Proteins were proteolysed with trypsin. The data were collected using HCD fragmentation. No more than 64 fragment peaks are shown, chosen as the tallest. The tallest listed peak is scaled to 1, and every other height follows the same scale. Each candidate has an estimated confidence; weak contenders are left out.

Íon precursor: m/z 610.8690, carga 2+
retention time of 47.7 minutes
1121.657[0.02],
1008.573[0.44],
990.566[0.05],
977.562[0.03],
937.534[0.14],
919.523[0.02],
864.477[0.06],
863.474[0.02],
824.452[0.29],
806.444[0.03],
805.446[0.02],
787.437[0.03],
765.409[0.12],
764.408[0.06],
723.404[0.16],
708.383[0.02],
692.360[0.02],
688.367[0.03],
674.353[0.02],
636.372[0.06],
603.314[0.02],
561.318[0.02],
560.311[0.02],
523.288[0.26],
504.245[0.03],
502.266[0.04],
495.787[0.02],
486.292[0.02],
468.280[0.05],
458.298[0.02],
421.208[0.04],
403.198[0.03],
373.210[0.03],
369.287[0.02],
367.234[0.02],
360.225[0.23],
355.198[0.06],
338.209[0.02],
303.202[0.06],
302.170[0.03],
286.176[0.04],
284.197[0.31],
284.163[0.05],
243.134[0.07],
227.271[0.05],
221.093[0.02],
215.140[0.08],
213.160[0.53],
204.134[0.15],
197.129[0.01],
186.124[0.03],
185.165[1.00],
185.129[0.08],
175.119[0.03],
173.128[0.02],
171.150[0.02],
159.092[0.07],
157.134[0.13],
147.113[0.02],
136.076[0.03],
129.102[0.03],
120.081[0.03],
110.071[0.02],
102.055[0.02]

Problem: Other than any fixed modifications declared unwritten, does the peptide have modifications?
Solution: Negative.

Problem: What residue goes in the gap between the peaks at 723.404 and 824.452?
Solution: A residue mass of 101.048, that of threonine (T), matches the observed gap of 101.048.

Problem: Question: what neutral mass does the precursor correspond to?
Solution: 1219.723 Da = 2 × (m/z − 1.00728).

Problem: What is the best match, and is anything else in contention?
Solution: {"VIALTSIYGVGK": "secure"}

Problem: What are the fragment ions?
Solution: y1 = 147.113, y2 = 204.134, y3 = 303.202, y4 = 360.225, y5 = 523.288, y6 = 636.372, y7 = 723.404, y8 = 824.452, y9 = 937.534, y10 = 1008.573, y11 = 1121.657, b2 = 213.160, b3 = 284.197, y1-H2O = 129.102, y2-H2O = 186.124, y3-NH3 = 286.176, y8-H2O = 806.444, y9-H2O = 919.523, y10-H2O = 990.566, y10-H2O++ = 495.787, a2 = 185.165, IA-CO internal = 157.134, IA internal = 185.129, LT-H2O internal = 197.129, LT internal = 215.140, YG internal = 221.093, LTS-H2O internal = 284.163, LTS internal = 302.170, ALTS internal = 373.210, SIYG internal = 421.208, imm. Y = 136.076

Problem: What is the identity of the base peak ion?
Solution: m/z 185.165 is assigned as a2, that is, the first 2 residues (VI), charge 1+, minus CO.

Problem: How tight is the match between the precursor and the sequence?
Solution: m/z (calc) = 610.8661; error = +4.8 ppm.

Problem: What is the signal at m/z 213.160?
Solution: Ion: b2. m/z: 213.160. Corresponds to the first 2 residues (VI), charge 1+.